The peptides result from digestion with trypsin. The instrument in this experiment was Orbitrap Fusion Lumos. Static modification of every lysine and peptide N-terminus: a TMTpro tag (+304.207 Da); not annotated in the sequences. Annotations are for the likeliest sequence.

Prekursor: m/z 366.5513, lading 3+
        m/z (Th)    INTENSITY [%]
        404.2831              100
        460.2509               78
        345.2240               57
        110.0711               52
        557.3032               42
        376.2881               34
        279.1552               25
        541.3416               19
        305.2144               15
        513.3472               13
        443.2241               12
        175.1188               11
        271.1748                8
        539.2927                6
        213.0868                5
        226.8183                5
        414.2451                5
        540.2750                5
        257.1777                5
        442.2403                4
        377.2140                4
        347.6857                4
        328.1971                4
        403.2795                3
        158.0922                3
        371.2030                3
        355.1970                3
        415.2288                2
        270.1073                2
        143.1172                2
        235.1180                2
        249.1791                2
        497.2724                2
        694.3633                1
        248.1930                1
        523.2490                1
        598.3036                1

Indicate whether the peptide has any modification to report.
Yes, it is modified: deamidation on N4.

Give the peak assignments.
y1: 175.12
y3: 345.22
y4: 460.25
y5: 557.30
y5^2: 279.16
y6: 694.36
y6^2: 347.69
b1: 404.28
b2: 541.34
b2^2: 271.17
b4^2: 377.21
y1-17: 158.09
y3-17: 328.20
y4-18: 442.24
y4-17: 443.22
y5-17: 540.28
a1: 376.29
a2: 513.35
internal PN(+0.98): 213.09
internal HP: 235.12
internal PN(+0.98)G: 270.11
Imm-H: 110.07
intact tag: 305.21

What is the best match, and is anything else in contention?
VHPN(+0.98)GIR [almost certain, 99%]

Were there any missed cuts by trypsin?
No missed cleavages.

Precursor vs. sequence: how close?
Against the calculated m/z of 366.5511, the error is +0.6 ppm.